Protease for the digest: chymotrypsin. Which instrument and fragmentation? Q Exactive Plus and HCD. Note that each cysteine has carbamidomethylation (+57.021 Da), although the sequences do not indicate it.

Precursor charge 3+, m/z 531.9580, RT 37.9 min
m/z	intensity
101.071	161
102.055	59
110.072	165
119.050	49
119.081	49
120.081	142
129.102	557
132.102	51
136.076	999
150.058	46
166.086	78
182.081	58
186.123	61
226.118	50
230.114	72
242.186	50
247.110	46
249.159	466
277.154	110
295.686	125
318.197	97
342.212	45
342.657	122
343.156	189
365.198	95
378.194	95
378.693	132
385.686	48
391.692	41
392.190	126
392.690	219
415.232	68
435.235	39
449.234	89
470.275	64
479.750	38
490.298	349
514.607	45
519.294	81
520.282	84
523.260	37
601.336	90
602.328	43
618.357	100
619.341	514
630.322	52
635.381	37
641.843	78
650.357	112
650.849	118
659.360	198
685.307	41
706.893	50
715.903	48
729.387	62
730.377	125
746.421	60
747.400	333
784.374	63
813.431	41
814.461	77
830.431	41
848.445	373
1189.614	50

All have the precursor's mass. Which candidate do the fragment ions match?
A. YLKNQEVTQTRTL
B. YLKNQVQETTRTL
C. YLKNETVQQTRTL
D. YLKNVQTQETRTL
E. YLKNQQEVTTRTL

It is D, YLKNVQTQETRTL. Matched b and y ions per candidate: 8 for A, 9 for B, 10 for C, 12 for D and 7 for E.

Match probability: 99%
Assigned peaks: imm Q at 101.07, imm E at 102.06, y1 at 132.10, imm Y at 136.08, y3-H2O^2 at 186.12, internal QT at 230.11, internal LK at 242.19, a2 at 249.16, b2 at 277.15, internal KNV at 342.21, b6-NH3^2 at 365.20, b7-H2O^2 at 415.23, internal KNVQ at 470.28, b8-NH3^2 at 479.75, y4 at 490.30, b4 at 519.29, b5-NH3 at 601.34, b5 at 618.36, y5 at 619.34, y11-H2O^2 at 650.36, y11-NH3^2 at 650.85, y11^2 at 659.36, y12-H2O^2 at 706.89, y12^2 at 715.90, b6-NH3 at 729.39, y6-NH3 at 730.38, b6 at 746.42, y6 at 747.40, b7-NH3 at 830.43, y7 at 848.45, y10 at 1189.61